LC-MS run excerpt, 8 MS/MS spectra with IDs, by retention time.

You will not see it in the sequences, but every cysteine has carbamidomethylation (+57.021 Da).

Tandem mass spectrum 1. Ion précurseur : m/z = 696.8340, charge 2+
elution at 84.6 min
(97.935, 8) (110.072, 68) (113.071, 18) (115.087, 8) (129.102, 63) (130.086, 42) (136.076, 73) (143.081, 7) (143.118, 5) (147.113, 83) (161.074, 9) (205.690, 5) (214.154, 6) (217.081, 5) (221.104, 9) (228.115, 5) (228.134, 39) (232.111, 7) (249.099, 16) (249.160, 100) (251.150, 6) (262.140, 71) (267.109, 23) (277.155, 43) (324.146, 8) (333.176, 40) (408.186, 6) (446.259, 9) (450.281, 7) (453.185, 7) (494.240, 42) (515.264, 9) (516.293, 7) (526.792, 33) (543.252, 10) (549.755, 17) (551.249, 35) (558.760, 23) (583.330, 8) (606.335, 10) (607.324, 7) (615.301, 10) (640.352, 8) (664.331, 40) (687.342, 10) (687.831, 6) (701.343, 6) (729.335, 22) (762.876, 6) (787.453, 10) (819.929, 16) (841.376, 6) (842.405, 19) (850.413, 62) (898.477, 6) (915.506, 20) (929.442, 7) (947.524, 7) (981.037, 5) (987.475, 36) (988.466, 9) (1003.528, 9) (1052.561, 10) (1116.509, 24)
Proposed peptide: YLEHWLSMADK
Match probability: 99%
Also possible: none
What each peak is: 110.072 is imm H | 129.102 is y1-H2O | 130.086 is y1-NH3 | 136.076 is imm Y | 147.113 is y1 | 249.099 is internal-EH-H2O | 249.160 is a2 | 262.140 is y2 | 267.109 is internal-EH | 277.155 is b2 | 324.146 is internal-HW | 333.176 is y3 | 453.185 is internal-EHW | 494.240 is y8 2+ | 515.264 is a4 | 543.252 is b4 | 549.755 is y9-H2O 2+ | 551.249 is y5 | 558.760 is y9 2+ | 615.301 is y10 2+ | 664.331 is y6 | 687.831 is precursor-H2O 2+ | 701.343 is a5 | 729.335 is b5 | 850.413 is y7 | 929.442 is b7 | 987.475 is y8 | 1116.509 is y9

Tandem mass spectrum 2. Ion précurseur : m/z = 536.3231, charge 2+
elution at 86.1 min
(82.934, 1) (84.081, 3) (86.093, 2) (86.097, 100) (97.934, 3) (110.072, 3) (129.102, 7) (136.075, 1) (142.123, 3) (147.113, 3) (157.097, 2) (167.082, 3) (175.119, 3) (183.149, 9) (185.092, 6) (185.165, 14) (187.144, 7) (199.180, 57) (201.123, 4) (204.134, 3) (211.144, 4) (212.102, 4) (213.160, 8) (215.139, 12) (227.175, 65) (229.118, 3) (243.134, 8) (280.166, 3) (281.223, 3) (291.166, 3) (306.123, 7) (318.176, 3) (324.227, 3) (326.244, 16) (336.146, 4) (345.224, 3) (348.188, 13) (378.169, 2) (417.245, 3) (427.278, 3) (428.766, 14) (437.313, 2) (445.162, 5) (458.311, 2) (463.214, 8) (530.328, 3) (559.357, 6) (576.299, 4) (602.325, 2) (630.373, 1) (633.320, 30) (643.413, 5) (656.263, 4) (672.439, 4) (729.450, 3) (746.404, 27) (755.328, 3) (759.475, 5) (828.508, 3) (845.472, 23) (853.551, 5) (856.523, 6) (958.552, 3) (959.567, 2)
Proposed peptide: ILVLGLDGSGK
Match probability: 99%
Also possible: none
What each peak is: 84.081 is imm K-NH3 | 86.097 is imm L/I | 129.102 is y1-H2O | 147.113 is y1 | 185.165 is internal-LV-CO | 199.180 is a2 | 201.123 is internal-LD-CO | 204.134 is y2 | 213.160 is internal-LV | 227.175 is b2 | 229.118 is internal-LD | 291.166 is y3 | 326.244 is b3 | 348.188 is y4 | 463.214 is y5 | 576.299 is y6 | 633.320 is y7 | 746.404 is y8 | 845.472 is y9 | 958.552 is y10

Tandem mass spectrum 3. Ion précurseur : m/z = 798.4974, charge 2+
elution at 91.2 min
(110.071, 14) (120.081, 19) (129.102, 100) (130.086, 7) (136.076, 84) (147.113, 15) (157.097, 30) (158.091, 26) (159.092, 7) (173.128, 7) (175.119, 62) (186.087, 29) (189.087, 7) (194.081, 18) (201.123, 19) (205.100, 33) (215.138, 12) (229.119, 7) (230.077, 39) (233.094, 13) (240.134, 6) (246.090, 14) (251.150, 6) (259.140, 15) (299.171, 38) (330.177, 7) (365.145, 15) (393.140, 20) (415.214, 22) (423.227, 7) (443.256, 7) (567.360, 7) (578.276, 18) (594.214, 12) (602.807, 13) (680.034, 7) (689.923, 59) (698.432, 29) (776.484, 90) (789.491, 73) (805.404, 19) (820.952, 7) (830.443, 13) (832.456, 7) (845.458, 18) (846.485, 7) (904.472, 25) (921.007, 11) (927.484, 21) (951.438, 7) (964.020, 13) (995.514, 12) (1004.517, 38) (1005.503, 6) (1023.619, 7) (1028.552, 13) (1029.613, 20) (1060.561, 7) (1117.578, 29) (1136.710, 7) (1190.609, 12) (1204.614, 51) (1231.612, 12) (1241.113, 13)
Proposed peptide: VTPIRTEIIILATR
Match probability: 90%
Also possible: none
What each peak is: 158.091 is y1-NH3 | 173.128 is a2 | 175.119 is y1 | 201.123 is b2 | 259.140 is y2-NH3 | 330.177 is y3-NH3 | 443.256 is y4-NH3 | 567.360 is b5 | 689.923 is y12-NH3 2+ | 698.432 is y12 2+ | 789.491 is precursor-H2O 2+ | 1023.619 is b9 | 1136.710 is b10

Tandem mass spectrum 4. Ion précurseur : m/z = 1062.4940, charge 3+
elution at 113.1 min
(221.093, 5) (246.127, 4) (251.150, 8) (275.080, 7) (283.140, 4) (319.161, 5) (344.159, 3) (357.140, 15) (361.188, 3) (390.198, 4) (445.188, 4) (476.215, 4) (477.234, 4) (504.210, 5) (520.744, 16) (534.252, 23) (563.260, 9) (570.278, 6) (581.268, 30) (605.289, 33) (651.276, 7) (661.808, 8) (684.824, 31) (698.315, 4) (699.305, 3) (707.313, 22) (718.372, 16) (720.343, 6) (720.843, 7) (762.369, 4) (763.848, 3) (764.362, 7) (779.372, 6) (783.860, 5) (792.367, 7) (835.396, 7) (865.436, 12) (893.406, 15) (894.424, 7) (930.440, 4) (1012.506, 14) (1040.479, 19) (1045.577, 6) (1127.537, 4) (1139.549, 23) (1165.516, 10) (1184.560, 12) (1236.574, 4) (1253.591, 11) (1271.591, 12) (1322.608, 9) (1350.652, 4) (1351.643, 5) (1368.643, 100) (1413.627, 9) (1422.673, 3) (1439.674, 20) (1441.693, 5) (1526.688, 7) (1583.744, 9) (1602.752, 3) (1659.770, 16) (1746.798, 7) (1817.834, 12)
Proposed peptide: HLNSEPTNFVNCIGYAPSGDFFIAGSADGK
Match probability: 99%
Also possible: none
What each peak is: 221.093 is internal-GY | 251.150 is b2 | 275.080 is internal-NC | 319.161 is y3 | 357.140 is internal-PSGD | 361.188 is internal-NFV | 390.198 is y4 | 445.188 is internal-NCIG | 477.234 is y5 | 504.210 is internal-PSGDF | 520.744 is b9 2+ | 534.252 is y6 | 563.260 is b5-H2O | 570.278 is b10 2+ | 581.268 is b5 | 605.289 is y7 | 651.276 is internal-PSGDFF | 684.824 is y14 2+ | 698.315 is b12-H2O 2+ | 707.313 is b12 2+ | 718.372 is y8 | 720.343 is y15 2+ | 720.843 is y15 2+ M+1 | 763.848 is b13 2+ | 779.372 is b7 | 783.860 is b14-NH3 2+ | 792.367 is b14 2+ | 865.436 is y9 | 893.406 is b8 | 1012.506 is y10 | 1040.479 is b9 | 1127.537 is y11 | 1139.549 is b10 | 1184.560 is y12 | 1236.574 is b11-NH3 | 1253.591 is b11 | 1271.591 is y13 | 1368.643 is y14 | 1413.627 is b12 | 1439.674 is y15 | 1602.752 is y16 | 1659.770 is y17 | 1746.798 is b15 | 1817.834 is b16

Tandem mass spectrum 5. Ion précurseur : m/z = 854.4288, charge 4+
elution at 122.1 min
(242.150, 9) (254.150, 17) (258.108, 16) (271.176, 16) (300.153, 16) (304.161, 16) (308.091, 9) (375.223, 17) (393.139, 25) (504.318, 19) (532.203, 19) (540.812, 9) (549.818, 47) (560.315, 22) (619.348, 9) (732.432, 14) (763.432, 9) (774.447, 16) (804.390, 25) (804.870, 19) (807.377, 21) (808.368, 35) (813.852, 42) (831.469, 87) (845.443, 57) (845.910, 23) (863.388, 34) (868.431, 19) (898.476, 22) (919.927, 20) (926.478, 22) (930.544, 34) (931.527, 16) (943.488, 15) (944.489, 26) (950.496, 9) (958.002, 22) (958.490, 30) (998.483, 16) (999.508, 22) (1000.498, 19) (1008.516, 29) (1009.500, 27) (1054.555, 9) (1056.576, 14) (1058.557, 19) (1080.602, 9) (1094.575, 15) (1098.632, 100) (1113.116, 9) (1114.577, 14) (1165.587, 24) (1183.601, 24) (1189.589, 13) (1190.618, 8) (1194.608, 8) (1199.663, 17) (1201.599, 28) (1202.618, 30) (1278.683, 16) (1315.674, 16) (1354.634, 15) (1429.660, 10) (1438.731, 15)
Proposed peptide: FDDGDTIQHAPSDVGAVIYDVTPAVGTIQVASR
Match probability: 90%
Also possible: none
What each peak is: 540.812 is y11-H2O 2+ | 549.818 is y11 2+ | 560.315 is y5 | 774.447 is y7 | 813.852 is b16 2+ | 831.469 is y8 | 863.388 is b17 2+ | 919.927 is b18 2+ | 930.544 is y9 | 950.496 is y19-NH3 2+ | 1080.602 is y11-H2O | 1098.632 is y11 | 1199.663 is y12

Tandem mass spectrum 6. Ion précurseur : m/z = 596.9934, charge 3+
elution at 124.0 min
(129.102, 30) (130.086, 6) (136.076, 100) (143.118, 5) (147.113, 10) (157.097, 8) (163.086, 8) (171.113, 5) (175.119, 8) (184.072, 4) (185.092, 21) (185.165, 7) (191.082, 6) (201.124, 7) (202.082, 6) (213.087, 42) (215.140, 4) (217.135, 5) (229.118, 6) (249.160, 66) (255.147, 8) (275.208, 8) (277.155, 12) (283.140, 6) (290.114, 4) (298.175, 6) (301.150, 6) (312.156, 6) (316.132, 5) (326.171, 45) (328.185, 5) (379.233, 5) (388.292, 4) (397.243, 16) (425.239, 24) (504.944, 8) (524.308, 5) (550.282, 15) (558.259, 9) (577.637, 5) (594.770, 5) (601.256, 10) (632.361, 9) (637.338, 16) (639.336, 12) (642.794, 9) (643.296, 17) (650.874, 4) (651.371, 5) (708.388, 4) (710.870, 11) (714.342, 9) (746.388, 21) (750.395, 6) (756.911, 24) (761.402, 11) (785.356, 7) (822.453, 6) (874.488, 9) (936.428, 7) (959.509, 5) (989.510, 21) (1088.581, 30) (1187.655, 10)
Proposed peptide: LYPDLVVDIEDELKK
Match probability: 99%
Also possible: none
What each peak is: 129.102 is y1-H2O | 130.086 is y1-NH3 | 136.076 is imm Y | 147.113 is y1 | 249.160 is a2 | 275.208 is y2 | 277.155 is b2 | 326.171 is internal-PDL | 328.185 is internal-DLV | 388.292 is y3 | 425.239 is internal-PDLV | 504.944 is y13 3+ | 524.308 is internal-PDLVV | 632.361 is y5 | 639.336 is internal-PDLVVD | 650.874 is y11 2+ | 651.371 is y11 2+ M+1 | 708.388 is y12 2+ | 756.911 is y13 2+ | 761.402 is y6 | 874.488 is y7 | 989.510 is y8 | 1088.581 is y9 | 1187.655 is y10

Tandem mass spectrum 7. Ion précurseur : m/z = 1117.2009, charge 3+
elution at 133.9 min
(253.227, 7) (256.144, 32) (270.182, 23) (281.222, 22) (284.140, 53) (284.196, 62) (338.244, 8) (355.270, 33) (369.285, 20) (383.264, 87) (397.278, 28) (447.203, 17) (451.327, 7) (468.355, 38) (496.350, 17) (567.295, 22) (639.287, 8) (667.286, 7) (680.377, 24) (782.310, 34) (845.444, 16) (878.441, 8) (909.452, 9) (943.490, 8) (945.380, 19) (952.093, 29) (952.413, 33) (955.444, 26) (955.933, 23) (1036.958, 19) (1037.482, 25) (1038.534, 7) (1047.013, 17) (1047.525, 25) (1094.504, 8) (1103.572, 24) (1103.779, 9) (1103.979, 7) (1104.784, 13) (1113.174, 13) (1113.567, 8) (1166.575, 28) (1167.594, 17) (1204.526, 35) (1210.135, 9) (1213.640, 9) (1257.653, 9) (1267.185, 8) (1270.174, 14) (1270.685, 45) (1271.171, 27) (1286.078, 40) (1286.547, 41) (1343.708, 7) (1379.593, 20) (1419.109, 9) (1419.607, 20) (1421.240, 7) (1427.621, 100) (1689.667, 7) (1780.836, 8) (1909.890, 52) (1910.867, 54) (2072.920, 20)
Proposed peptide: LVLGLPWYGYDYPCEEIDEKNDICFIK
Match probability: 90%
Also possible: none
What each peak is: 270.182 is internal-VLG | 284.196 is internal-LGL | 355.270 is a4 | 383.264 is b4 | 447.203 is internal-PWY | 468.355 is a5 | 496.350 is b5 | 567.295 is y4 | 667.286 is internal-PWYGY | 680.377 is y5 | 782.310 is internal-PWYGYD | 909.452 is y7 | 955.444 is y15 2+ | 1036.958 is y16 2+ | 1166.575 is y9 | 1204.526 is y19 2+ | 1286.078 is y20 2+ | 1419.109 is y22-NH3 2+ | 1419.607 is y22-NH3 2+ M+1 | 1427.621 is y22 2+ | 1909.890 is y15 | 2072.920 is y16

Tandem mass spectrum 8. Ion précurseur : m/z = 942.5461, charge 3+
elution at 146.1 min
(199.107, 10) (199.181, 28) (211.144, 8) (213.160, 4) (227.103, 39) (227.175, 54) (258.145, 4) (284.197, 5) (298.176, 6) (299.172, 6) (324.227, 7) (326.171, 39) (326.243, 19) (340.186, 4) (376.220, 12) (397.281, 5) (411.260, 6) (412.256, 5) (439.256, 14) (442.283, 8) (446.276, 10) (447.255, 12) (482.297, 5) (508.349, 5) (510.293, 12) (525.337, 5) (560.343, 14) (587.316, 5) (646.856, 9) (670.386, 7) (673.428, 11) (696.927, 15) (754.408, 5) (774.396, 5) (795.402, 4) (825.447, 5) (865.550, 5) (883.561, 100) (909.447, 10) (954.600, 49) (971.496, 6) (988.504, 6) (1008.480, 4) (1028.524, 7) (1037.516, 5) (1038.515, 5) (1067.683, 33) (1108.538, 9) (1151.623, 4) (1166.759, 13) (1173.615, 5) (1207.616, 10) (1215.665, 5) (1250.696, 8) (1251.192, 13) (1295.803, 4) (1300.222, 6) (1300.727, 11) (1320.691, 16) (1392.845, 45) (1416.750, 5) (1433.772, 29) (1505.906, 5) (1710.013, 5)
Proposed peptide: ILVAQNDAYKGFLPEVLAPLILATQK
Match probability: 99%
Also possible: none
What each peak is: 199.107 is internal-PE-CO | 199.181 is a2 | 211.144 is internal-LP | 213.160 is internal-LV | 227.103 is internal-PE | 227.175 is b2 | 258.145 is y2-NH3 | 284.197 is internal-LVA | 299.172 is internal-VAQ | 324.227 is internal-PLI | 326.171 is internal-PEV | 326.243 is b3 | 340.186 is internal-LPE | 376.220 is y3 | 397.281 is b4 | 412.256 is internal-LVAQ | 439.256 is internal-LPEV | 442.283 is y8 2+ | 446.276 is internal-KGFL | 447.255 is y4 | 508.349 is internal-PLILA | 510.293 is internal-PEVLA | 525.337 is b5 | 560.343 is y5 | 587.316 is b11 2+ | 673.428 is y6 | 696.927 is y13 2+ | 754.408 is b7 | 825.447 is b8 | 865.550 is y8-H2O | 883.561 is y8 | 954.600 is y9 | 971.496 is b9-NH3 | 988.504 is b9 | 1067.683 is y10 | 1166.759 is y11 | 1173.615 is b11 | 1250.696 is y23 2+ | 1251.192 is y23 2+ M+1 | 1295.803 is y12 | 1300.222 is y24 2+ | 1300.727 is y24 2+ M+1 | 1320.691 is b12 | 1392.845 is y13 | 1416.750 is b13-NH3 | 1433.772 is b13 | 1505.906 is y14 | 1710.013 is y16

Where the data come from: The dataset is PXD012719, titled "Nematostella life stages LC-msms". The sample was prepared from Nematostella vectensis. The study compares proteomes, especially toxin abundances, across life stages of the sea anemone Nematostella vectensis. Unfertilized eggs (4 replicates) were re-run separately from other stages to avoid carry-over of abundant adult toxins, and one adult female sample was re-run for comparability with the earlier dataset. Protease for the digest: trypsin. MS2 spectra: HCD, acquired on Q Exactive.